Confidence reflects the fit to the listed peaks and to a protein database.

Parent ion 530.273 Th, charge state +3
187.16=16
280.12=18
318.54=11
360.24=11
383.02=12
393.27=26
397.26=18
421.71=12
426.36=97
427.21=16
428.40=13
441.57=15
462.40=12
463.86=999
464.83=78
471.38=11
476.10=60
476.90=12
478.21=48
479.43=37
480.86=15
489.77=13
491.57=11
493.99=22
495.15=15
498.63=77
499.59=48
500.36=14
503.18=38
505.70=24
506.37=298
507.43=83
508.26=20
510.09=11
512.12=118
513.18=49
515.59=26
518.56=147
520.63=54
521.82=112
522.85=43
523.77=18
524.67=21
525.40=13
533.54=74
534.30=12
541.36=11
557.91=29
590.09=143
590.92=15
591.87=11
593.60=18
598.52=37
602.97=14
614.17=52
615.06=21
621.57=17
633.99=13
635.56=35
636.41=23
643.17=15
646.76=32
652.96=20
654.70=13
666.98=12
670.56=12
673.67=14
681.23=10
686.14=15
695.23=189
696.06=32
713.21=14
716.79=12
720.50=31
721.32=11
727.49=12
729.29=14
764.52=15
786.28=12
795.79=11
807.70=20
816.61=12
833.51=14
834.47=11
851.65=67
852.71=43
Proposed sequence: EAPLIDVSEHGFFK (99%)
PTMs: none; Elemental formula: C74H109N17O22; Theoretical neutral mass: 1587.7933 Da; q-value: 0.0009; Protein match: Large ribosomal subunit protein uL15/eL18 domain-containing protein (SELMODRAFT_165513, D8QUZ5); Taxon: Selaginella moellendorffii; Order not fixed by the main ion series: E1-A2, S8-E9, G11-K14
Ions assigned:
426.36  y7 2+
463.86  y12 3+
476.10  y8 2+
498.63  y4
506.37  b5-H2O
507.43  b5-H2O M+1
533.54  y9 2+
590.09  y10 2+
635.56  y5
646.76  y11 2+
695.23  y12 2+
851.65  y7
852.71  y7 M+1

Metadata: The sample was obtained from Selaginella moellendorffii. Sample conditions: run type: fraction series; material: green tissue; extract: native protein extract, size exclusion chromatography; fraction: SEC fraction 03. Proteins were proteolysed with trypsin. Measurements were performed with Orbitrap Fusion Lumos as the instrument. The fragment scans are low resolution (about ±0.5 m/z).